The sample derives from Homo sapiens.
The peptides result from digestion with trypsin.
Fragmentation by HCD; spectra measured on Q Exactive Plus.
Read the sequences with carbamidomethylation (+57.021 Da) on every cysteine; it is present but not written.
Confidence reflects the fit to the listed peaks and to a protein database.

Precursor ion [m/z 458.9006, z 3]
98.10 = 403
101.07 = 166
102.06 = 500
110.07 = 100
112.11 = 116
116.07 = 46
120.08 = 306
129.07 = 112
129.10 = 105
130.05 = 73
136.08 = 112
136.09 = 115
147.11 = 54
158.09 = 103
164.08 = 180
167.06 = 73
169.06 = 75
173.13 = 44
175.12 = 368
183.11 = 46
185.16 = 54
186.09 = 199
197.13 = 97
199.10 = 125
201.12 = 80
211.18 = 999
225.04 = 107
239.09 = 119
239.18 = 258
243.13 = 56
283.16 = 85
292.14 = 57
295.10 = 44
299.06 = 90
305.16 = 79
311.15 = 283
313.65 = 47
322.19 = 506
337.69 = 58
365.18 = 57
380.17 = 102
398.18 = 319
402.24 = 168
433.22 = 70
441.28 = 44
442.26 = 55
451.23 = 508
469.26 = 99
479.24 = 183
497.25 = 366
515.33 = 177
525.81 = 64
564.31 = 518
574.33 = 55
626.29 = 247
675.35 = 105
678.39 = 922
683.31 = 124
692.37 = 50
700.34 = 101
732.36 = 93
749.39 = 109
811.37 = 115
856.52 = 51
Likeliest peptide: (+26)-HFSVEGQLEFR
Confidence: 85%
Mods: an acetaldehyde adduct on the N-terminus
Calculated mass: 1373.6728 Da
Error: +5.2 ppm
Bond coverage: 10 of 10
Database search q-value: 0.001
Neutral mass: 1373.680 Da
Residues whose order the peaks leave open: none
Peak assignments: imm Q = 101.07 | imm E = 102.06 | imm H = 110.07 | imm F = 120.08 | a1 = 136.09 | y1-NH3 = 158.09 | b1 = 164.08 | y1 = 175.12 | internal GQ = 186.09 | internal LE = 243.13 | a2 = 283.16 | y2-NH3 = 305.16 | b2 = 311.15 | b5(2+) = 313.65 | y2 = 322.19 | y5-H2O(2+) = 337.69 | b3-H2O = 380.17 | b3 = 398.18 | y3-H2O = 433.22 | y3 = 451.23 | a4 = 469.26 | b4-H2O = 479.24 | b4 = 497.25 | y4 = 564.31 | b5 = 626.29 | y5-NH3 = 675.35 | b6 = 683.31 | y5 = 692.37 | y6-NH3 = 732.36 | y6 = 749.39 | b7 = 811.37